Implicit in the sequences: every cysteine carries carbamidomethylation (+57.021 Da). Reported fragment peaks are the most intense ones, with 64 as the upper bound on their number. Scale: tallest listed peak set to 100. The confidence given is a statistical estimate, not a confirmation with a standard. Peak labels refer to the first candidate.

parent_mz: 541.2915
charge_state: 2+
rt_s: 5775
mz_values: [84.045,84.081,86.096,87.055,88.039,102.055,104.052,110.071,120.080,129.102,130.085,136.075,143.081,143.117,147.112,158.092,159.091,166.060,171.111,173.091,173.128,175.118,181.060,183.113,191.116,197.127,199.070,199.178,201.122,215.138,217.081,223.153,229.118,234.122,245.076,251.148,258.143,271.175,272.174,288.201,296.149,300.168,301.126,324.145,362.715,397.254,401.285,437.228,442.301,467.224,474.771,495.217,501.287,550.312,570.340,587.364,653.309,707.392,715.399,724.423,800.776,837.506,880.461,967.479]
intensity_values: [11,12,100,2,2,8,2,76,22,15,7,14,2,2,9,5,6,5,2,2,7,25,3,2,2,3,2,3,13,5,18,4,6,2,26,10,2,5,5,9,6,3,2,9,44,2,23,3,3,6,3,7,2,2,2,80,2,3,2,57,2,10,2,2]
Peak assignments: 175.118 (y1), 288.201 (y2), 401.285 (y3), 587.364 (y4), 724.423 (y5), 362.715 (y5 2+), 837.506 (y6), 245.076 (b2), 495.217 (b4), 158.092 (y1-NH3), 271.175 (y2-NH3), 570.340 (y4-NH3), 707.392 (y5-NH3), 474.771 (y7-H2O 2+), 88.039 (a1), 217.081 (a2), 467.224 (a4), 223.153 (internal-IH-CO), 251.148 (internal-IH), 272.174 (internal-WL-CO), 296.149 (internal-HW-CO), 300.168 (internal-WL), 324.145 (internal-HW), 437.228 (internal-IHW), 550.312 (internal-IHWL), 84.045 (imm(E-H2O)), 86.096 (imm(L/I)), 102.055 (imm(E)), 110.071 (imm(H)), 159.091 (imm(W))
ID: DEIHWLLR, near certain
Modifications: none
Matched intensity: 78%
Taxon: Mytilus edulis

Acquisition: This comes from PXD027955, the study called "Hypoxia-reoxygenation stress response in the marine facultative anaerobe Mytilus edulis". Organism(s): Mytilus edulis. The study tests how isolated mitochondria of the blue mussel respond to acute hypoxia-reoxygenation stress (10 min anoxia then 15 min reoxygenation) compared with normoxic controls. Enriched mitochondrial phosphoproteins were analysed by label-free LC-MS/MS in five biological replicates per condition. Experimental condition: material: digestive gland mitochondria; extract: phosphoprotein enrichment; treatment: hypoxia-reoxygenation (10 min anoxia, 15 min reoxygenation). The proteins were cleaved with trypsin. MS used: Q Exactive.